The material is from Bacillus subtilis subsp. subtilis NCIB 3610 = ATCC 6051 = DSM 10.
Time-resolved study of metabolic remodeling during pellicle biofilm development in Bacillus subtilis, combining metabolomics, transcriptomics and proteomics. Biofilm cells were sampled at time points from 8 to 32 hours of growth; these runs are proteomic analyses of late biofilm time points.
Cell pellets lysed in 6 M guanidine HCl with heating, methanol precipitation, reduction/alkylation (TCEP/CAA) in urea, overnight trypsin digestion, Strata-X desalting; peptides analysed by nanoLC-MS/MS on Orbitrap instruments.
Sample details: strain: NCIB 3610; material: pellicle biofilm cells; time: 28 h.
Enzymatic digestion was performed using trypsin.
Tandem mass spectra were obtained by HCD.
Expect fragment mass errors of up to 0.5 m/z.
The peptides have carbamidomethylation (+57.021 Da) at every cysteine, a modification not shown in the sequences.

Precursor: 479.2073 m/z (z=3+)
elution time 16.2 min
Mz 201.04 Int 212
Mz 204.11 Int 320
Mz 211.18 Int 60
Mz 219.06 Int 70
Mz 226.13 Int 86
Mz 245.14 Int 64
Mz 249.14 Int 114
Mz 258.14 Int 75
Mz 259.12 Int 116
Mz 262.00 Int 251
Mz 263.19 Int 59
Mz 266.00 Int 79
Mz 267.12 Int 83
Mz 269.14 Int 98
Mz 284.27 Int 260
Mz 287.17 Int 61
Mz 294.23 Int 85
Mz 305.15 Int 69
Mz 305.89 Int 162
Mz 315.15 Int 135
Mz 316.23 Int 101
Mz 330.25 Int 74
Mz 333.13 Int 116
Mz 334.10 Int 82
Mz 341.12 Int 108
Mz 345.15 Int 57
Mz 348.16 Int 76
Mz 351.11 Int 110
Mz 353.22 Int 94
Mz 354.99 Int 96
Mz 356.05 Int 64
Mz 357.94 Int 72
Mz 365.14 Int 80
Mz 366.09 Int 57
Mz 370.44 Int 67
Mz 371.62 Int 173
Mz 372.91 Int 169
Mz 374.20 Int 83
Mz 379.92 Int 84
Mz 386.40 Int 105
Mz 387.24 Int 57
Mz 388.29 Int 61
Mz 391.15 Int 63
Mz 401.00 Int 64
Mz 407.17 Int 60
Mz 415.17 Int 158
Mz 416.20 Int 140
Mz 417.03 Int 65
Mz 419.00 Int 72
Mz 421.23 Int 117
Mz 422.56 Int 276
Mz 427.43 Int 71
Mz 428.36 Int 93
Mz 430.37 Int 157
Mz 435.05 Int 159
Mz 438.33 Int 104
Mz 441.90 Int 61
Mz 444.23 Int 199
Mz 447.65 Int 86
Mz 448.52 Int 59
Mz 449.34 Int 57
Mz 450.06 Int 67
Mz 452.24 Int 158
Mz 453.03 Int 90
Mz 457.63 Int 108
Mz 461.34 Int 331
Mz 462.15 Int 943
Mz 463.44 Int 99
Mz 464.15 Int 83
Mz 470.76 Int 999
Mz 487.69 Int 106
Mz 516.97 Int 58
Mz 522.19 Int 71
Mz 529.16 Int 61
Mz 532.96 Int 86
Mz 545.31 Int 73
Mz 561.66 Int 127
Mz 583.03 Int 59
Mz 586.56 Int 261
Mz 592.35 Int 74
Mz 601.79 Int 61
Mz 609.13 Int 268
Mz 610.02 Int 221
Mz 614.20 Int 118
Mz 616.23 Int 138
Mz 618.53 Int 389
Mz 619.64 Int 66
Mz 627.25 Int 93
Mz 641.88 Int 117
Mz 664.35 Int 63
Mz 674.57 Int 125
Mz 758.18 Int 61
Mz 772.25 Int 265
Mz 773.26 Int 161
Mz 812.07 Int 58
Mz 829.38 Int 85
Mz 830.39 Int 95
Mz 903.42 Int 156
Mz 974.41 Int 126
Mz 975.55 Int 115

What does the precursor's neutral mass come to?
Mass (neutral) 1434.600 Da, computed as (m/z − 1.00728) × 3.

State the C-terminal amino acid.
Lysine, written K.

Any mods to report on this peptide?
Yes. On the peptide: oxidation on M4.

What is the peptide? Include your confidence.
* AENM(+15.99)AMYSTHHK (0.99)

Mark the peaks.
462.15 b4, 618.53 y10(2+), 772.25 y6, 284.27 y2, 201.04 b2, 773.26 y6 isotope, 452.24 y7(2+), 903.42 y7, 315.15 b3, 974.41 y8, 421.23 y3, 457.63 b8(2+), 487.69 y8(2+), 267.12 y2-NH3 or b5(2+), 522.19 y4, 664.35 b6, 287.17 a3

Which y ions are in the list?
y2, y3, y4, y6, y7, y8 and y10.